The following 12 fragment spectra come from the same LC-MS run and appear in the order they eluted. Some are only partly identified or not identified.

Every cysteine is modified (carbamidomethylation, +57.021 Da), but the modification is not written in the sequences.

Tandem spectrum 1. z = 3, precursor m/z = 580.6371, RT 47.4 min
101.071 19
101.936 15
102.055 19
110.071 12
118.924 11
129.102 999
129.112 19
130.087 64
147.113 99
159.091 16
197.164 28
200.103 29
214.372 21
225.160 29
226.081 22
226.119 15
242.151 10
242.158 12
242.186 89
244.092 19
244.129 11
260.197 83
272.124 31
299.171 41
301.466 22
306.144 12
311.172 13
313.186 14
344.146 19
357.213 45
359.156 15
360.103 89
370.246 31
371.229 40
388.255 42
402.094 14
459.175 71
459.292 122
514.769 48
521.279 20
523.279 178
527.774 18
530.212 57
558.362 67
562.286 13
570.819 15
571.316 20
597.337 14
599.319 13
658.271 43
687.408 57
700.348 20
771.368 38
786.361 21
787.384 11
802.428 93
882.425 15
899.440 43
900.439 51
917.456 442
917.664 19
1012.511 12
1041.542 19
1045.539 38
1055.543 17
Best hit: ENLGQGVMANKHEAIK via the M+1 peak
Certainty: 0.90
Elemental formula: C73H123N23O24S
What each peak is: [(101.071, "imm(Q)"), (102.055, "a1"), (110.071, "imm(H)"), (129.102, "y1-H2O"), (130.087, "y1-NH3"), (147.113, "y1"), (226.081, "b2-H2O"), (242.186, "y2-H2O"), (244.092, "b2"), (260.197, "y2"), (299.171, "y5(2+)"), (521.279, "y9(2+)"), (570.819, "y10(2+)"), (571.316, "y10(2+) 13C"), (597.337, "y5"), (599.319, "y11(2+)"), (882.425, "b9-H2O"), (1041.542, "y9")]

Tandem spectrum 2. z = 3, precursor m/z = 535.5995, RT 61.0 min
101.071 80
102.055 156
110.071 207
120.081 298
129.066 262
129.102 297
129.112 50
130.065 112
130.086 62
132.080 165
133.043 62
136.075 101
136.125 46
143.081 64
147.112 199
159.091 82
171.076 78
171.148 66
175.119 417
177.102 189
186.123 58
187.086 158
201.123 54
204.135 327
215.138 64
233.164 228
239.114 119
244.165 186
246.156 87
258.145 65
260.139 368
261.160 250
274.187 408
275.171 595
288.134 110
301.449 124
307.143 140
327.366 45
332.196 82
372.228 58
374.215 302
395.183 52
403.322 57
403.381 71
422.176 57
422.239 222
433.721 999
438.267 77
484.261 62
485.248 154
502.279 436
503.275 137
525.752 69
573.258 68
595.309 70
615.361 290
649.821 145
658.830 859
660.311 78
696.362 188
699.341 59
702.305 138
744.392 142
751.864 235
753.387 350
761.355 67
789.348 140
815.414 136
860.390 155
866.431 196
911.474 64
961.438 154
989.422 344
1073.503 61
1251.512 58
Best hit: TWSREEAELQQAR via the M+1 peak
Certainty: 0.99
Elemental formula: C67H106N22O24
What each peak is: [(101.071, "imm(Q)"), (102.055, "imm(E)"), (129.112, "imm(R)"), (159.091, "imm(W)"), (175.119, "y1"), (246.156, "y2"), (260.139, "a2"), (288.134, "b2"), (374.215, "y3"), (395.183, "b6(2+)"), (484.261, "y4-H2O"), (485.248, "y4-NH3"), (502.279, "y4"), (615.361, "y5"), (649.821, "y11-H2O(2+)"), (658.830, "y11(2+)"), (660.311, "b5"), (744.392, "y6"), (751.864, "y12(2+)"), (761.355, "a6"), (789.348, "b6"), (860.390, "b7"), (961.438, "a8"), (989.422, "b8"), (1073.503, "y9")]

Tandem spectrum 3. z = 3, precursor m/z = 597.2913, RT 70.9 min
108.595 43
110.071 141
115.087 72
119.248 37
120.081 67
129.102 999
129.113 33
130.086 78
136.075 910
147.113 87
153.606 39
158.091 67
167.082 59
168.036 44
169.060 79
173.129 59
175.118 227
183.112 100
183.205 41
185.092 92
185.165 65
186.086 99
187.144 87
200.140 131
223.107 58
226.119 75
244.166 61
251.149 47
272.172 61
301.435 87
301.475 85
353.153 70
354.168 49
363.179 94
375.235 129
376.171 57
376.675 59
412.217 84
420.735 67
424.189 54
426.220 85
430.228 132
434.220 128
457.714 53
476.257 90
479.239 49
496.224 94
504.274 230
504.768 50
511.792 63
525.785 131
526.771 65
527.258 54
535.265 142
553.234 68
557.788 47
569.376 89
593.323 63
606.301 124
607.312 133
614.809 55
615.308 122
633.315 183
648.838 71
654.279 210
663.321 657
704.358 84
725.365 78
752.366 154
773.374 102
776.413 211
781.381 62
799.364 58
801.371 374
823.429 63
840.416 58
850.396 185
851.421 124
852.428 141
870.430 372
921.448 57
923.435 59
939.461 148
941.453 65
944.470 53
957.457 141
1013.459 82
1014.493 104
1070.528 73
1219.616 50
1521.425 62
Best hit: SQHAETPVYLGATAGMR via the M+1 peak
Certainty: 0.99
Elemental formula: C76H121N23O25S
What each peak is: [(110.071, "imm(H)"), (129.113, "imm(R)"), (136.075, "imm(Y)"), (158.091, "y1-NH3"), (175.118, "y1"), (353.153, "b3"), (363.179, "y3"), (376.171, "b7(2+)"), (376.675, "b7(2+) 13C"), (424.189, "b4"), (434.220, "y4"), (535.265, "y5"), (553.234, "b5"), (606.301, "y6"), (654.279, "b6"), (663.321, "y7"), (776.413, "y8"), (799.364, "b16-NH3(2+)"), (850.396, "b8"), (851.421, "y16(2+)"), (921.448, "y9-H2O"), (939.461, "y9"), (1013.459, "b9"), (1219.616, "y12-NH3")]

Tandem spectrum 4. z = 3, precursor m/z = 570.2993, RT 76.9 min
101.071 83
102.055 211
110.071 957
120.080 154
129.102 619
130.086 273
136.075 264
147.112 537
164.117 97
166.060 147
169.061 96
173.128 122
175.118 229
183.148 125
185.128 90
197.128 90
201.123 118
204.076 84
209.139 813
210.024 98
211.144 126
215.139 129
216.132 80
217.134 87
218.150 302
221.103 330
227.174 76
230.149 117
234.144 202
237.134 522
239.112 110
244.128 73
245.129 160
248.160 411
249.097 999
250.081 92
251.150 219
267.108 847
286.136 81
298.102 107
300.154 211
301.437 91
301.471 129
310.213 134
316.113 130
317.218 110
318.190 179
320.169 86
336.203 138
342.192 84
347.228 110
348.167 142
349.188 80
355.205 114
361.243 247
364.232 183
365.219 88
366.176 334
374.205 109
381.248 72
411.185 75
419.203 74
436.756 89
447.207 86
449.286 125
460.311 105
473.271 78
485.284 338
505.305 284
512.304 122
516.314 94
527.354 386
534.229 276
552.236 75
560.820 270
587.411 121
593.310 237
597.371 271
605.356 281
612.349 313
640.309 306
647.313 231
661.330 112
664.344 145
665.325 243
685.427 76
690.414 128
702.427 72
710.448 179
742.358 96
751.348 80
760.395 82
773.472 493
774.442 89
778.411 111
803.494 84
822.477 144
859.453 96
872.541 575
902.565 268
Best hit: KSTGPTQETLAPFMAK via the M+2 peak
Certainty: 0.85
Could also be: another sequence or form (0.15)
Elemental formula: C75H123N19O24S
What each peak is: [(101.071, "imm(Q)"), (102.055, "imm(E)"), (120.080, "imm(F)"), (129.102, "y1-H2O"), (130.086, "y1-NH3"), (147.112, "y1"), (201.123, "y2-NH3"), (216.132, "b2"), (218.150, "y2"), (300.154, "b3-NH3"), (349.188, "y3"), (374.205, "b4"), (593.310, "y5"), (647.313, "y6-NH3"), (664.344, "y6"), (760.395, "y7-NH3")]

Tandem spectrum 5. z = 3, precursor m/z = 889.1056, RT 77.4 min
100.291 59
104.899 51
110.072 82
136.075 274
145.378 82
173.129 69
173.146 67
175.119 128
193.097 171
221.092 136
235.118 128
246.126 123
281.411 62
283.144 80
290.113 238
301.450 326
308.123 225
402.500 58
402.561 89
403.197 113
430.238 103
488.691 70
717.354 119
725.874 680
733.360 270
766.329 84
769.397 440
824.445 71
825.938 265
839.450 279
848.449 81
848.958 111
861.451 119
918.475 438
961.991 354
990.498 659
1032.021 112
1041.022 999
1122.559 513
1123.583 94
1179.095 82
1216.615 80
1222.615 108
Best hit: GYSLYTGSGGALSPGGAQAQSAPRPASR via the M+1 peak
Certainty: 0.90
Elemental formula: C113H178N36O39
What each peak is: [(136.075, "imm(Y)"), (175.119, "y1"), (193.097, "a2"), (221.092, "b2"), (290.113, "b3-H2O"), (308.123, "b3"), (403.197, "b4-H2O"), (430.238, "y4"), (717.354, "y15-NH3(2+)"), (725.874, "y15(2+)"), (769.397, "y16(2+)"), (824.445, "y8-NH3"), (825.938, "y17(2+)"), (861.451, "y18(2+)"), (918.475, "y20(2+)"), (961.991, "y21(2+)"), (990.498, "y22(2+)"), (1032.021, "y23-H2O(2+)"), (1041.022, "y23(2+)"), (1122.559, "y24(2+)"), (1179.095, "y25(2+)"), (1222.615, "y26(2+)")]

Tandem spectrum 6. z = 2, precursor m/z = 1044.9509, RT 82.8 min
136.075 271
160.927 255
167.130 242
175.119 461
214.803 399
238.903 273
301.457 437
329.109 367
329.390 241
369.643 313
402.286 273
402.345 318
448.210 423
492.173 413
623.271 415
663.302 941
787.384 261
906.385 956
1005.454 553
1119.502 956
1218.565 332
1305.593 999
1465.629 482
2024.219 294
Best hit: DSGSYLCSVNVQDSQGTDR via the M+1 peak
Certainty: 0.99
Elemental formula: C82H130N26O36S
What each peak is: [(136.075, "imm(Y)"), (175.119, "y1"), (329.109, "b4-H2O"), (448.210, "y4"), (492.173, "b5-H2O"), (623.271, "b6"), (663.302, "y6"), (906.385, "y8"), (1005.454, "y9"), (1119.502, "y10"), (1218.565, "y11"), (1305.593, "y12"), (1465.629, "y13")]

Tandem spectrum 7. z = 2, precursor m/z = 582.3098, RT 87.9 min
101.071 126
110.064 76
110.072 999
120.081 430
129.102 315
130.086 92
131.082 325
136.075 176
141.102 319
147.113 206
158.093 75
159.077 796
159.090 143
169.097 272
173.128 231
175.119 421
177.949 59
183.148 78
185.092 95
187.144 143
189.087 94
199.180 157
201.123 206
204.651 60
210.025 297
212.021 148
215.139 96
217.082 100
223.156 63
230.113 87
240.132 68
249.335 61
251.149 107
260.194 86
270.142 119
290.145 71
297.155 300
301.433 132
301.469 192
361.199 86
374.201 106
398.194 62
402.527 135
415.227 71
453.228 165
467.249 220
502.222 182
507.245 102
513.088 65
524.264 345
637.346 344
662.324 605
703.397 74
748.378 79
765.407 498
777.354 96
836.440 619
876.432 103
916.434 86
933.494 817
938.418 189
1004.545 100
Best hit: SAAPAQLAFMR via the M+1 peak
Certainty: 0.99
Elemental formula: C51H83N15O14S
What each peak is: [(101.071, "imm(Q)"), (120.081, "imm(F)"), (131.082, "a2"), (141.102, "int. AP-CO"), (158.093, "y1-NH3"), (159.077, "b2"), (169.097, "int. AP"), (175.119, "y1"), (230.113, "b3"), (240.132, "int. AAP"), (297.155, "int. PAQ"), (453.228, "y3"), (467.249, "y8(2+)"), (507.245, "y4-NH3"), (524.264, "y4"), (637.346, "y5"), (748.378, "y6-NH3"), (765.407, "y6"), (836.440, "y7"), (933.494, "y8"), (1004.545, "y9")]

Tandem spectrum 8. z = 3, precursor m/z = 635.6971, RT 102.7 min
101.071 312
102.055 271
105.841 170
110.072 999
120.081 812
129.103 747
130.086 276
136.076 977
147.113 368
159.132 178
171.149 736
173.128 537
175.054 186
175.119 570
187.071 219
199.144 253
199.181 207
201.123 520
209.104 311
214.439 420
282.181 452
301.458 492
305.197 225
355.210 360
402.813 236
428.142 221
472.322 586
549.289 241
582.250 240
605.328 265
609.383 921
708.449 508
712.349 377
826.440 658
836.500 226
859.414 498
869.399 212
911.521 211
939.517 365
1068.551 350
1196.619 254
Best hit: IADRLEAGLEQVHLALR via the M+1 peak
Certainty: 0.90
Elemental formula: C83H142N26O25
What each peak is: [(101.071, "imm(Q)"), (102.055, "imm(E)"), (110.072, "imm(H)"), (175.119, "y1"), (305.197, "y5(2+)"), (472.322, "y4"), (609.383, "y5"), (708.449, "y6"), (826.440, "b8"), (836.500, "y7"), (911.521, "a9"), (939.517, "b9"), (1068.551, "b10"), (1196.619, "b11")]

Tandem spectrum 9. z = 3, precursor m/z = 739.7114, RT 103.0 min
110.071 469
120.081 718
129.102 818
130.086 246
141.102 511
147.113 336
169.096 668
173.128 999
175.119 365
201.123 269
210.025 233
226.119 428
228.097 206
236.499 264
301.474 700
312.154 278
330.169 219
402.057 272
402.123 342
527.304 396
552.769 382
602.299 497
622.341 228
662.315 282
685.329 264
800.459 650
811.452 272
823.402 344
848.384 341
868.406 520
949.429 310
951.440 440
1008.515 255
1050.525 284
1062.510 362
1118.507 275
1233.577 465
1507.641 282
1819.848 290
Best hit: SLPAGLGLSETQITSHGFDGTK via the M+1 peak
Certainty: 0.60
Could also be: another sequence or form (0.40)
What each peak is: [(110.071, "imm(H)"), (120.081, "imm(F)"), (129.102, "y1-H2O"), (130.086, "y1-NH3"), (147.113, "y1"), (173.128, "a2"), (201.123, "b2"), (226.119, "int. PAG"), (848.384, "y8"), (949.429, "y9"), (1008.515, "y20(2+)"), (1062.510, "y10")]

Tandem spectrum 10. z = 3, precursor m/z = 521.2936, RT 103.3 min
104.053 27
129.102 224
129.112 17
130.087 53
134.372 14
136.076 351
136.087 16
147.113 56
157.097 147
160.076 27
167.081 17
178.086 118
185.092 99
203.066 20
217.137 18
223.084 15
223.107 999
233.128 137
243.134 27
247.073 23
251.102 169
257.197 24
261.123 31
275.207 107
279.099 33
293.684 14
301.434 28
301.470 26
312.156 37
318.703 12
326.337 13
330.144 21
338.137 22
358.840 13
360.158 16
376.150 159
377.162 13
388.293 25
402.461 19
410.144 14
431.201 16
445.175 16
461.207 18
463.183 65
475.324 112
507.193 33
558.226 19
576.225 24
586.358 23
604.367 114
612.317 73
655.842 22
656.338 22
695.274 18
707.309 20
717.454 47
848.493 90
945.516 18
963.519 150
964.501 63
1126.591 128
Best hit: VKQMVEEIESLKK via the M+1 peak
Certainty: 0.90
Elemental formula: C68H121N17O22S
What each peak is: [(104.053, "imm(M)"), (129.102, "y1-H2O"), (130.087, "y1-NH3"), (147.113, "y1"), (257.197, "y2-H2O"), (275.207, "y2"), (293.684, "y5-H2O(2+)"), (388.293, "y3"), (475.324, "y4"), (586.358, "y5-H2O"), (604.367, "y5"), (717.454, "y6")]

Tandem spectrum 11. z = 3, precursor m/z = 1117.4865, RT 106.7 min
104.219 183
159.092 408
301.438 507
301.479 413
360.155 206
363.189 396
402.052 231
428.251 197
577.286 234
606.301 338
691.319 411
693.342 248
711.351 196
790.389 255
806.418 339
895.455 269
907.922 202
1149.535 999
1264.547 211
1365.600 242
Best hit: ASAGHTVSIAQDDGGADDWETDPDFVNDVSEK via the M+2 peak
Certainty: 0.90
Elemental formula: C140H206N38O58
What each peak is: [(159.092, "imm(W)"), (360.155, "int. PDF"), (363.189, "y3"), (577.286, "y5"), (606.301, "b7-H2O"), (691.319, "y6"), (693.342, "b8-H2O"), (711.351, "b8"), (790.389, "y7"), (806.418, "b9-H2O"), (895.455, "b10"), (1149.535, "y10"), (1264.547, "y11"), (1365.600, "y12")]

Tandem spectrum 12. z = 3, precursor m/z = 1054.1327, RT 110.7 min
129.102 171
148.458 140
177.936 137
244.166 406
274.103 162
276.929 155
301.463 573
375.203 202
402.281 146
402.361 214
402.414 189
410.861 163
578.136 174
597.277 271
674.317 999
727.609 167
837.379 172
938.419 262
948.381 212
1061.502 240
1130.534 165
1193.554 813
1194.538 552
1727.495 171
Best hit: LPSTLMMSEASSQSEGAEEPGTTYPSDMPK via the M+2 peak
Certainty: 0.60
Could also be: another sequence or form (0.40)
What each peak is: [(129.102, "y1-H2O"), (244.166, "y2"), (274.103, "int. SEG"), (375.203, "y3"), (597.277, "y11(2+)"), (674.317, "y6"), (837.379, "y7"), (938.419, "y8"), (1061.502, "b10"), (1130.534, "b11-H2O"), (1193.554, "y11")]

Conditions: The sample is from Sus scrofa domesticus. The protease here was trypsin. The fragmentation method was HCD, and the measurements were made on Q Exactive HF.